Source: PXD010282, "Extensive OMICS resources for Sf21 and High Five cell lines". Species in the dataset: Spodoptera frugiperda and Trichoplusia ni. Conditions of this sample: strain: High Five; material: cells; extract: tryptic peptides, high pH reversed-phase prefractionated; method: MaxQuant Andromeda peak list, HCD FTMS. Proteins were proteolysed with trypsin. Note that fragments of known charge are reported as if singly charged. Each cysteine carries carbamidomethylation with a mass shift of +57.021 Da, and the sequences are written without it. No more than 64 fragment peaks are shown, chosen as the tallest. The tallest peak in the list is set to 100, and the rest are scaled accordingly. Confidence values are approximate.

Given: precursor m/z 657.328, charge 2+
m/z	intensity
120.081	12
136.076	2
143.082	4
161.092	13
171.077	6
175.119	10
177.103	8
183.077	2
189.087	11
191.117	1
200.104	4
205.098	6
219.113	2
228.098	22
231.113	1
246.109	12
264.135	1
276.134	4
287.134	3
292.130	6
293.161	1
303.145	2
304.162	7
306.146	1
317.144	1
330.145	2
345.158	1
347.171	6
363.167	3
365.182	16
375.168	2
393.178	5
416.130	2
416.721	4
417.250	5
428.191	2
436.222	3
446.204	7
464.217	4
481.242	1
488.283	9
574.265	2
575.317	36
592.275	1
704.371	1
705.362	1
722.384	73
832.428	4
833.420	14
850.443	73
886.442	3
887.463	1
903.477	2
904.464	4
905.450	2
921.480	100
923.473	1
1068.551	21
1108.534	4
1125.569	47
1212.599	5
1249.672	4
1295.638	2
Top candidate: TSGFAQFSAIER
Confidence: near certain, 99%
PTMs: none
Theoretical neutral mass: 1312.6412 Da
Bonds covered: 11 of 11
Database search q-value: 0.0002
From protein: DNA-directed RNA polymerase subunit (LOC113498815, A0A7E5W2L6)
Organism: Trichoplusia ni
Observed mass: 1312.641 Da
Stretches of unproven order: none
Annotation: 120.081 is imm F | 161.092 is a2 | 171.077 is b2-H2O | 175.119 is y1 | 177.103 is internal GF-CO | 189.087 is b2 | 191.117 is internal FA-CO | 200.104 is internal AQ | 205.098 is internal GF | 219.113 is internal FA | 228.098 is b3-H2O | 246.109 is b3 | 276.134 is internal QF | 287.134 is y2-NH3 | 292.130 is internal SGF | 304.162 is y2 | 306.146 is internal FSA | 345.158 is internal QFS-H2O | 347.171 is internal FAQ | 363.167 is internal QFS | 365.182 is a4 | 375.168 is b4-H2O | 393.178 is b4 | 416.721 is y7-H2O 2+ | 417.250 is y3 | 436.222 is a5 | 446.204 is b5-H2O | 464.217 is b5 | 488.283 is y4 | 574.265 is b6-H2O | 575.317 is y5 | 592.275 is b6 | 704.371 is y6-H2O | 705.362 is y6-NH3 | 722.384 is y6 | 832.428 is y7-H2O | 833.420 is y7-NH3 | 850.443 is y7 | 903.477 is y8-H2O | 921.480 is y8 | 1068.551 is y9 | 1125.569 is y10 | 1212.599 is y11